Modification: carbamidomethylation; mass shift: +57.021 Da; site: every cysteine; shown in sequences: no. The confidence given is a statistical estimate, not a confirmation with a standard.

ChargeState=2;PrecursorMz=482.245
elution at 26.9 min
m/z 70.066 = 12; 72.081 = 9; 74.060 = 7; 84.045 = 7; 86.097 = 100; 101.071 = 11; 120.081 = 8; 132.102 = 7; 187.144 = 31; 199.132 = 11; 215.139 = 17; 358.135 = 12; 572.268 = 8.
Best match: TIQNDIM[+15.9949]L
Probability: 60%
Peak labels: imm L/I 86.097, a2 187.144, b2 215.139, int(QND) 358.135, imm Q 101.071, b5 572.268, y1 132.102, a1 74.060, imm Q-NH3 84.045

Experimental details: Organism of origin: Homo sapiens. Neutrophils in RPMI with 2% AB serum stimulated 4 h; NETs released by micrococcal nuclease, captured on Strataclean beads, on-bead trypsin digestion; nanoLC C18 1 h gradient, Q Exactive HF positive DDA top-10 HCD, label-free quantification. Recorded for this sample: material: neutrophil extracellular trap proteins (nuclease-released); treatment: PMA (phorbol 12-myristate 13-acetate); dose: 50 nM; time: 4 h stimulation; medium: RPMI 1640 with 2% human AB serum. Digestion: trypsin.